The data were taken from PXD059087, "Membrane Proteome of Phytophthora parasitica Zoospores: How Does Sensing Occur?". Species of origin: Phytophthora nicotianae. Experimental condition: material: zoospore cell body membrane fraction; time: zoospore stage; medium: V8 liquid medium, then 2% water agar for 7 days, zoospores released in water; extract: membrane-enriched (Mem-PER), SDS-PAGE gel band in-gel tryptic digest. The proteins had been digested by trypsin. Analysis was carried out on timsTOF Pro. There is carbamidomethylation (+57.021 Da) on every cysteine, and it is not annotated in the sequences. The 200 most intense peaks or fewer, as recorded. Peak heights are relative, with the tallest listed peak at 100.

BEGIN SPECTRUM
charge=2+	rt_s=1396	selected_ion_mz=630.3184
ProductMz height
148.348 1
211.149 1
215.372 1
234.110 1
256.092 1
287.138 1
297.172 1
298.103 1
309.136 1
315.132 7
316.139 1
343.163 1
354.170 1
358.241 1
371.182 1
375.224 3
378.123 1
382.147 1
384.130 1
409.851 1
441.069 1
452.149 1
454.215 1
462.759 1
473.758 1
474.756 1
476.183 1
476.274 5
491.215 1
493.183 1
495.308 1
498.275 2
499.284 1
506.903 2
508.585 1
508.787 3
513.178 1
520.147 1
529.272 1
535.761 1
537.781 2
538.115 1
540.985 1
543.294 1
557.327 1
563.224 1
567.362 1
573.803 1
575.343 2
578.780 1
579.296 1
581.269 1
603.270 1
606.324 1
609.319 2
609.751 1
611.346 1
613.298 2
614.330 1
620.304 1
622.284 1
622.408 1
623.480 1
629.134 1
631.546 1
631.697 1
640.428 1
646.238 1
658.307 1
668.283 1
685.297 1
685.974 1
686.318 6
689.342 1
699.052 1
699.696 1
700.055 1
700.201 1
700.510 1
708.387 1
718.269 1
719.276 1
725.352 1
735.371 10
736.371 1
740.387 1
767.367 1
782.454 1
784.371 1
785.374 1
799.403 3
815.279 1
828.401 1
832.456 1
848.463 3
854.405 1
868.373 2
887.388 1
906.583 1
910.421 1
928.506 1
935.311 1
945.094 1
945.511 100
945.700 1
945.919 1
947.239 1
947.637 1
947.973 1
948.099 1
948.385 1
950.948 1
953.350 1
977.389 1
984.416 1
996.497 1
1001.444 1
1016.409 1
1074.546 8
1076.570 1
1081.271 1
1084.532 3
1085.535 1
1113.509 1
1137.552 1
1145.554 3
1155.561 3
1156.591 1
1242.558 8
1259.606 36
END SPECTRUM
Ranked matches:
  NAEPLCVTDIK [99%]
PTMs: only the fixed ones
Monoisotopic mass: 1258.6227 Da
Precursor error: -0.4 ppm
Explained intensity: 55%
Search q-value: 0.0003
Assigned peaks: a3+ 287.138, b3-NH3+ 298.103, b3+ 315.132, y3+ 375.224, int(CVTD) 476.183, y4+ 476.274, y9-NH3++ 529.272, y9++ 537.781, y5-H2O+ 557.327, y5+ 575.343, b6-NH3+ 668.283, b6+ 685.297, int(PLCVTD) 686.318, y6+ 735.371, y6+ iso1 736.371, b7+ 784.371, b7+ iso1 785.374, y7+ 848.463, y8+ 945.511, y9+ 1074.546, a10+ 1085.535, b10+ 1113.509